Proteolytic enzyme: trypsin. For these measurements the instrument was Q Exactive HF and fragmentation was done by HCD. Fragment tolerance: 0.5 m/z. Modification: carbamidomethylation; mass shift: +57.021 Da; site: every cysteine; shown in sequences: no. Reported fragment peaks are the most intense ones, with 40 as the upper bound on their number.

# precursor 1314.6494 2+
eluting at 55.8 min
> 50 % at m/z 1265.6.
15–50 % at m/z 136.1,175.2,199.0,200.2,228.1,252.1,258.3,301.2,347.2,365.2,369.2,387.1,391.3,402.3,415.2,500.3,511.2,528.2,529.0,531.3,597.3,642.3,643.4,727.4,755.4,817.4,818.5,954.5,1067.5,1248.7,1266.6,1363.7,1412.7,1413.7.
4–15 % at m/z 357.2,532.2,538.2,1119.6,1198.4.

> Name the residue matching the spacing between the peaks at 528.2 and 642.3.
Spacing 114.1 -> asparagine (N), residue mass 114.0.

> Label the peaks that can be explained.
y1: 175.2
y3: 402.3
y4: 531.3
y7: 817.4
y8: 954.5
y9: 1067.5
y11: 1265.6
y12: 1412.7
y19^2: 1119.6
b2: 228.1
b3: 391.3
b4: 528.2
b5: 642.3
b6: 755.4
b11: 1363.7
b4-NH3: 511.2
a2: 200.2
a4: 500.3
a6: 727.4
y11-NH3 or y21-H2O^2: 1248.7
immonium Y: 136.1
b4 M+1: 529.0
y4 M+1: 532.2
b5 M+1: 643.4
y7 M+1: 818.5
y11 M+1: 1266.6
y12 M+1: 1413.7

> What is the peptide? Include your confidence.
{"NLYHNLCTSLFPTIHGNDEVKR": "99%"}

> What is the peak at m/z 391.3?
m/z 391.3, ion b3, the first 3 residues (NLY), charge 1+.

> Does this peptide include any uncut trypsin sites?
Missed after K21; count 1.

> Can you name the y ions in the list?
y1, y3, y4, y7, y8, y9, y11, y12 and y19.

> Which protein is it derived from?
DNA replication licensing factor MCM6 (MCM6, Q14566), residues 345 to 366.